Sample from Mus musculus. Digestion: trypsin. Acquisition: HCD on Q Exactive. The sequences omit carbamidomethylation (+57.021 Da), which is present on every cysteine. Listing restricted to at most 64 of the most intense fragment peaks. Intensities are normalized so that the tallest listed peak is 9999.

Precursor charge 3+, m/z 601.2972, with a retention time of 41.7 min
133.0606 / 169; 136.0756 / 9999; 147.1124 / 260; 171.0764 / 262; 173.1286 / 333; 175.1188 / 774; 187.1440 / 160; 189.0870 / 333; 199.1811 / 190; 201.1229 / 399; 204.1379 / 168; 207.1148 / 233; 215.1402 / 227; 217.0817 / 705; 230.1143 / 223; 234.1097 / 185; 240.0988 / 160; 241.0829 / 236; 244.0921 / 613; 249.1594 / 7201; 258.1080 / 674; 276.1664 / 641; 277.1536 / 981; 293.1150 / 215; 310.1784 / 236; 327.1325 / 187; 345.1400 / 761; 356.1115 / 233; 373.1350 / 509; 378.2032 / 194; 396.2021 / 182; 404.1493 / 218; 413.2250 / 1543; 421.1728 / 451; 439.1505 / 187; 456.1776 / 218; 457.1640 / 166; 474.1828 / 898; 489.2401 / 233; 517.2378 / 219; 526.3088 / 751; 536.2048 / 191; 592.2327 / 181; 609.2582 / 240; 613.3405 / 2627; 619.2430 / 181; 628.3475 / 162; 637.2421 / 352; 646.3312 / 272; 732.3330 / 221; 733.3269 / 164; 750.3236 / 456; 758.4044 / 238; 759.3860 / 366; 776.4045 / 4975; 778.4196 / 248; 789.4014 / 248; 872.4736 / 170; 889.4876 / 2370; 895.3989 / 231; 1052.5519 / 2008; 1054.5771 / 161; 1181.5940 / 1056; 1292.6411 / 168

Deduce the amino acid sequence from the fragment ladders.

Since the precursor at m/z 601.2972 has charge 3+, its neutral mass is 1800.870 Da.

Starting from water plus a proton (19.018), the y series reads from the C-terminus:
y1 175.1188: +156.1010 = R
y2 276.1664: +101.0476 = T
y3 413.2250: +137.0586 = H
y4 526.3088: +113.0838 = L/I
y5 613.3405: +87.0317 = S
y6 776.4045: +163.0640 = Y
y7 889.4876: +113.0831 = L/I
y8 1052.5519: +163.0643 = Y
y9 1181.5940: +129.0421 = E
From the final y ion to the whole peptide (MH+): 620.28 = an open gap

b series | from N-terminus | start H+ (1.007):
b2 277.1536: +276.1463 = a gap that may be L/I + Y (this step gives no order)
b3 378.2032: +101.0496 = T
b? 750.3236: +372.1204 = an open gap

The complement of y 1181.5940 lies 243.09 from b 378.2032: a gap that may be D + Q, or E + N, or G + W (this step gives no order)

Putting the steps together: (276.1463 Da)T(243.09 Da)EYLYSLHTR. This is not a full sequence. Leu and Ile weigh the same, so both are written L.

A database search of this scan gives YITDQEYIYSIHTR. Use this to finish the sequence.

YI accounts for the 276.1463 gap (calc. 276.147).
DQ accounts for the 243.09 gap (calc. 243.086).
The peptide's calculated mass is 1800.868 Da.

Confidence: 99%
Fragment assignments: immonium Y (136.0756) | internal SI-28 (173.1286) | y1 (175.1188) | internal IT-28 (187.1440) | internal TD-28 (189.0870) | internal SI (201.1229) | y3^2+ (207.1148) | internal IT (215.1402) | internal TD (217.0817) | internal QE-28 (230.1143) | internal QE-18 (240.0988) | internal DQ (244.0921) | a2 (249.1594) | internal QE (258.1080) | y2 (276.1664) | b2 (277.1536) | internal EY (293.1150) | internal TDQ (345.1400) | internal DQE (373.1350) | b3 (378.2032) | y3-17 (396.2021) | y3 (413.2250) | internal QEY (421.1728) | internal TDQE (474.1828) | y4 (526.3088) | y5 (613.3405) | b6 (750.3236) | y6 (776.4045) | y7 (889.4876) | y8 (1052.5519) | y9 (1181.5940)